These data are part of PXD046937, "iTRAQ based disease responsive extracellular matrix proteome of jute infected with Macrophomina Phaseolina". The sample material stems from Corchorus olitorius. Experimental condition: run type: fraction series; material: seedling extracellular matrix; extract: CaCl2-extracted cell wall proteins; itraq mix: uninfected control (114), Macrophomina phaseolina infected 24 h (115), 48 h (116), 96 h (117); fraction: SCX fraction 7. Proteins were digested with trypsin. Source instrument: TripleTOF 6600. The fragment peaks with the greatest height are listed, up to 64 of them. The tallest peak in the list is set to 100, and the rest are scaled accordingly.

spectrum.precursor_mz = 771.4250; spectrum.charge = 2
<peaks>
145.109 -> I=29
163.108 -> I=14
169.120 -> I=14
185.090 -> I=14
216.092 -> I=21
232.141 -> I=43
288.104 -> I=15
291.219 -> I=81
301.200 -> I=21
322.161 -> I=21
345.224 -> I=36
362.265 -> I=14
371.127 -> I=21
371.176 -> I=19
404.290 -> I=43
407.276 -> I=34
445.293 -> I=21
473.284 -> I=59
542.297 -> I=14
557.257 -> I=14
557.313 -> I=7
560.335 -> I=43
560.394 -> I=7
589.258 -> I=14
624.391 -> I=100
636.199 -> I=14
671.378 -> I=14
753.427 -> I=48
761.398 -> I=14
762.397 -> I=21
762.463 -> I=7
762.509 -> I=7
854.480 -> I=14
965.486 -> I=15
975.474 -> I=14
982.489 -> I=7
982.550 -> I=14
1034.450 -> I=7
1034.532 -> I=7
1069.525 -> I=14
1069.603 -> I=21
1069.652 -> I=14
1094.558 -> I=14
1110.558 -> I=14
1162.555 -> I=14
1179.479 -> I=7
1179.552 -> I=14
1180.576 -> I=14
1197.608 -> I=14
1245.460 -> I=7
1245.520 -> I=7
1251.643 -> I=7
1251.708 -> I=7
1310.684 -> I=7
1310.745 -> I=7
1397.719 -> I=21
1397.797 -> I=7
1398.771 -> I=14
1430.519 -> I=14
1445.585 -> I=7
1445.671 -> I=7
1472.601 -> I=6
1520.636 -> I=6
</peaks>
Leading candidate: (+144.10)-SIQSQTEGYLK(+144.10) [0.99]
Modifications: an iTRAQ 4-plex tag on the N-terminus and an iTRAQ 4-plex tag on K11
Formula: C62[13C]6H112N16[15N]2O22
Theoretical neutral mass: 1540.8341 Da
Mass error: +0.9 ppm
Backbone bonds with an ion: 10 of 10
Protein: 23 kDa jasmonate-induced protein-like protein (COLO4_10462, A0A1R3K8F3)
Order not fixed by the main ion series: none
Peaks accounted for: 624.391 -> y4, 291.219 -> y1, 473.284 -> b3, 753.427 -> y5, 404.290 -> y2, 560.335 -> b4, 232.141 -> b1, 345.224 -> b2, 145.109 -> intact tag, 1069.603 -> y8, 445.293 -> a3, 762.397 -> p-H2O++, 965.486 -> y7-NH3, 542.297 -> b4-H2O, 854.480 -> y6, 975.474 -> b8, 982.550 -> y7, 1180.576 -> y9-NH3, 1197.608 -> y9, 1251.643 -> b10, 1310.684 -> y10